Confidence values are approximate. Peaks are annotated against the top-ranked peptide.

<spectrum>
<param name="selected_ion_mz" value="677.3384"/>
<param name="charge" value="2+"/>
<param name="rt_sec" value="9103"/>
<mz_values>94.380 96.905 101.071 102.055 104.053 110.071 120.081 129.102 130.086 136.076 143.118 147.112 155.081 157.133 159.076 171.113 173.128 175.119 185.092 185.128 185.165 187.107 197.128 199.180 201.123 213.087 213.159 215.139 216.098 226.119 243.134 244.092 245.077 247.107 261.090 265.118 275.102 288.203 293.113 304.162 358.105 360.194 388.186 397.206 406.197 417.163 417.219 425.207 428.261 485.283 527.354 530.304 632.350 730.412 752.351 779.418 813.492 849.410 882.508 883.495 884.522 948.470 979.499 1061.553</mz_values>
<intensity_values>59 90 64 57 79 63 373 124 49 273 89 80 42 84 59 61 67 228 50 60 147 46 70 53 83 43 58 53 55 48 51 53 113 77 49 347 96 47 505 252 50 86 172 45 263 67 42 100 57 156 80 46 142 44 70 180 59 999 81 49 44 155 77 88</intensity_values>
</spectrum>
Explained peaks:
175.12,y1 +R
304.16,y2 +E
752.35,y6
849.41,y7 +P
425.21,y7++
948.47,y8 +V
1061.55,y9 +I
293.11,b2 +EY
406.20,b3 +I
275.10,b2-H2O
388.19,b3-H2O
102.06,a1
265.12,a2
185.09,int(PS)
185.17,int(IV-CO)
187.11,int(SV)
197.13,int(VP)
213.16,int(IV)
245.08,int(DE)
120.08,imm(F)
136.08,imm(Y)
Best candidate: EYIVPSVFDER
Probability: 0.99
Other contenders: -
Mods: none
Error: +0.7 ppm
Bonds covered: 6 of 10
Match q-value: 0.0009
Order not shown by the fragments: E1-Y2, S6-D9

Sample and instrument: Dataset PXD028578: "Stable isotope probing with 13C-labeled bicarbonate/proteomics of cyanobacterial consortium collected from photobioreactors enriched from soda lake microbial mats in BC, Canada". The sample is from Phormidium sp. OSCR. Cell pellets lysed in SDT buffer with bead beating and heating; FASP tryptic digestion; nanoLC on 50 cm PepMap C18 column, 260 min gradient, Q Exactive Plus Orbitrap; 13C/12C of peptides by Calis-p. Sample conditions: material: cell pellet; treatment: 13C-bicarbonate (2% 13C); setting: stirred photobioreactor, 16:8 h light:dark. Digestion was done with trypsin. Fragmented using HCD.